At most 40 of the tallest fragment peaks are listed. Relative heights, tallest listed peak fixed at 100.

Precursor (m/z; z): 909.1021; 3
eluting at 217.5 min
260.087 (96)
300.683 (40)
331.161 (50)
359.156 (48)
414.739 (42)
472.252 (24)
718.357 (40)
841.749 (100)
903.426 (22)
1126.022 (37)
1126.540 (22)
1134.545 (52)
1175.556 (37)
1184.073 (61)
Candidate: SDGVVDMSMLEFSIRDDLDRTAPR
Certainty: very likely
Mods: none | Precursor mass error: -0.1 ppm | Bonds covered: 7 of 23 | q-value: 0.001 | Source protein: Glutamine--tRNA ligase (glnS, Q88IU5) | Location: 332-355 | Protein's organism: Pseudomonas putida | Measured neutral mass: 2724.284 Da | Order not fixed by the main ion series: S1-D2, D6-D16, L18-D19, R20-R24
Peak annotations: b3 (260.09), y5^2+ (300.68), a4 (331.16), b4 (359.16), y7^2+ (414.74), y8^2+ (472.25), y22^3+ (841.75), precursor-17^3+ (903.43), y19-17^2+ (1126.02), y19^2+ (1134.55), y20-17^2+ (1175.56), y20^2+ (1184.07)

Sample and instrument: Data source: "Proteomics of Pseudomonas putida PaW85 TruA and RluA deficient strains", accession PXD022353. Sample source (organism): Pseudomonas putida KT2440. Recorded for this sample: strain: PaW85 (KT2440 isogenic); material: whole cells; genotype: truA deletion; medium: M9 glucose + casamino acids; time: mid-log phase. The peptides result from digestion with trypsin. The mass spectrometer used for acquisition was LTQ Orbitrap XL.